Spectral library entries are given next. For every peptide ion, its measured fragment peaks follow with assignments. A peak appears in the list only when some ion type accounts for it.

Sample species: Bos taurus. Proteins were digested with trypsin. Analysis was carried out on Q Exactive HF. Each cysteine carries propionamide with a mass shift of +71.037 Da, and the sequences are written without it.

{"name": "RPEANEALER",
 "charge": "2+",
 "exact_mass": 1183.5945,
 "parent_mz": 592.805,
 "masses": [84.045, 86.097, 112.087, 157.109, 158.093, 175.119, 254.161, 287.135, 349.165, 383.205, 384.686, 488.283, 514.754, 583.802, 584.293, 697.325, 768.363, 802.403, 881.451, 931.450, 993.460, 1010.484, 1028.500],
 "heights": [52, 147, 177, 224, 87, 667, 116, 77, 65, 85, 57, 191, 100, 480, 999, 157, 141, 116, 185, 85, 65, 309, 251],
 "ann": ["imm. E-18", "imm. L/I", "imm. R-17", "y1-18", "y1-17", "y1", "b2", "y2-17", "b6^2", "b3", "b7^2", "y4", "y9^2", "precursor-18^2", "precursor-17^2", "b6", "b7", "y7", "b8", "y8", "b9-17", "b9", "y9"]}
Confidence: 99%

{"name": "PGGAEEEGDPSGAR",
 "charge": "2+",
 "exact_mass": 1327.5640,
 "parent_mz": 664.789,
 "masses": [155.081, 175.118, 212.102, 255.145, 283.139, 412.181, 487.262, 659.304, 788.347, 842.313, 917.394, 1046.437, 1174.498, 1231.524],
 "heights": [240, 122, 181, 176, 238, 168, 999, 175, 241, 205, 258, 173, 113, 179],
 "ann": ["b2", "y1", "b3", "a4", "b4", "b5", "y5", "y7", "y8", "b9", "y9", "y10", "y12", "y13"]}
Confidence: 99%